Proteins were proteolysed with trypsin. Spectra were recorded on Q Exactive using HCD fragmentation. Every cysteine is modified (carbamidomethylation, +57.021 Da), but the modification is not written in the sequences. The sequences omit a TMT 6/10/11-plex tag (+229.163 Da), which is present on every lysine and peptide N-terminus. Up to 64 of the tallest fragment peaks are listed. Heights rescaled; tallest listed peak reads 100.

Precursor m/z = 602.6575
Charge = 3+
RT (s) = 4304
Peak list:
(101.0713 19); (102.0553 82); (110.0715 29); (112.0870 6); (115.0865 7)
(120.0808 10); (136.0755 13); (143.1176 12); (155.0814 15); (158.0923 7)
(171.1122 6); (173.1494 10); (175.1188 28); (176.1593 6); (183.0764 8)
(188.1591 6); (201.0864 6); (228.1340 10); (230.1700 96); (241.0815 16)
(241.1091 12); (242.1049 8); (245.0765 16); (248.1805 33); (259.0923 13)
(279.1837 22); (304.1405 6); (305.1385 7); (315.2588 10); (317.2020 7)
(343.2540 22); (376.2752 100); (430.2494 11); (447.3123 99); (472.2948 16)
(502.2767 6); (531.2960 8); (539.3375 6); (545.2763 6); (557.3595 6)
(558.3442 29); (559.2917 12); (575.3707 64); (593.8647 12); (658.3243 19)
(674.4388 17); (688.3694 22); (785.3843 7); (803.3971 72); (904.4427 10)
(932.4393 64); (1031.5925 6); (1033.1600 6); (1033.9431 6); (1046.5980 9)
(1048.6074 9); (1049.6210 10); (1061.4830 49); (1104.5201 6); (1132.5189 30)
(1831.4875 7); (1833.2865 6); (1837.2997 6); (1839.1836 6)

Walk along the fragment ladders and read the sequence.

Precursor record: m/z 602.6575 | charge 3+ | neutral mass 1804.951 Da.

y series, read from the C-terminus, starting from water plus a proton (19.018):
y1 376.2752: +357.2574 = K(+229.16)
y2 447.3123: +71.0371 = A
y3 575.3707: +128.0584 = Q
y4 674.4388: +99.0681 = V
Between the last y ion and the whole peptide (MH+): 1131.52 = an unresolved gap

Start at 1.007 (a proton) and follow the b series from the N-terminus:
b1 343.2540: +342.2467 = L/I with the terminal +229.16
b2 472.2948: +129.0408 = E
b4 688.3694: +216.0746 = a gap that fits D + T, or E + S (order open)
b5 803.3971: +115.0277 = D
b6 932.4393: +129.0422 = E
b7 1061.4830: +129.0437 = E
b8 1132.5189: +71.0359 = A

Result: LE{216.0746}DEEAVQAK, incomplete where a mass is shown. L = Leu or Ile.

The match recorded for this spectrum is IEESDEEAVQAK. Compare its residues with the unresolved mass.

216.0746 Da is ES, whose residues add up to 216.075.
The whole peptide comes to 1804.946 Da, against 1804.951 measured.

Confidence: 99%
Peak identities: 376.28 = y1 | 447.31 = y2 | 230.17 = cleaved tag | 102.06 = imm(E) | 803.40 = b5 | 575.37 = y3 | 932.44 = b6 | 1061.48 = b7 | 1132.52 = b8 | 558.34 = y3-NH3 | 688.37 = b4 | 343.25 = b1 | 101.07 = imm(Q) | 674.44 = y4 | 245.08 = int DE | 472.29 = b2 | 241.08 = int EE-H2O | 259.09 = int EE | 143.12 = int AV-CO | 228.13 = int VQ | 315.26 = a1 | 904.44 = a6 | 183.08 = int EA-H2O | 785.38 = b5-H2O | 201.09 = int EA | 557.36 = y3-H2O | 1104.52 = a8 | 171.11 = int AV